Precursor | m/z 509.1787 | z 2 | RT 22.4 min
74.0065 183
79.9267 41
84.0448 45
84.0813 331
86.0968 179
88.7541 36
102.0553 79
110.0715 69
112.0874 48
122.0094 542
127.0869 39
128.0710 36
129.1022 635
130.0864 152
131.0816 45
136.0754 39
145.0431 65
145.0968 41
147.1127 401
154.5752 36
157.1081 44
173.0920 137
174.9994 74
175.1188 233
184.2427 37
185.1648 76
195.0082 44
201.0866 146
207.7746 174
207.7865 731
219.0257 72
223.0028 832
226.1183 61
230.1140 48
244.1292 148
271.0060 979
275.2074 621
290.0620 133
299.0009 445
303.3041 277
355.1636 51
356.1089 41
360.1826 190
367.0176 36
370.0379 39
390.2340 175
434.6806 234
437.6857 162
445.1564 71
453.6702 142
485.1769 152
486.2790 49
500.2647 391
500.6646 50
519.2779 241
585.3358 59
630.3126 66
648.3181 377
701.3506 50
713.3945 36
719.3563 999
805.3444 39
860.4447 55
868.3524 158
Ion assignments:
| m/z | ion |
|---|---|
| 147.1127 | y1 |
| 275.2074 | y2 |
| 390.2340 | y3 |
| 519.2779 | y4 |
| 648.3181 | y5 |
| 719.3563 | y6 |
| 360.1826 | y6++ |
| 868.3524 | y7 |
| 434.6806 | y7++ |
| 299.0009 | b2 |
| 370.0379 | b3 |
| 129.1022 | y1-H2O |
| 130.0864 | y1-NH3 |
| 630.3126 | y5-H2O |
| 701.3506 | y6-H2O |
| 122.0094 | a1 |
| 271.0060 | a2 |
| 500.6646 | p-NH3++ |
| 173.0920 | int AE-CO |
| 201.0866 | int AE |
| 244.1292 | int DK |
| 445.1564 | int AEED |
| 84.0448 | immonium E-H2O |
| 84.0813 | immonium K-NH3 |
| 102.0553 | immonium E |
Sequences that fit:
  C(mmts)C(mmts)AEEDKK (high, 99%)
Mods: methylthio (MMTS) blocking on C1 and methylthio (MMTS) blocking on C2 | Intensity explained: 60% | Bonds covered: 7 of 7 | Protein: PHD finger protein 3 (Phf3, B2RQG2) | Location: 747-754 | Measured neutral mass: 1016.343 Da | Stretches of unproven order: none

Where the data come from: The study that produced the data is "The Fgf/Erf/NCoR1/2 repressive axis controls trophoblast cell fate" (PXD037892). Sample origin: Mus musculus. Experimental condition: strain: TSGFP trophoblast stem cell line; material: trophoblast stem cells; genotype: Tbl1x-3xFlag overexpression; treatment: PD0325901; dose: 3 µM; extract: anti-FLAG co-immunoprecipitation of nuclear extract, on-bead digest; method: Q Exactive HF. The peptides come from proteins digested with trypsin. Spectra were acquired by HCD fragmentation.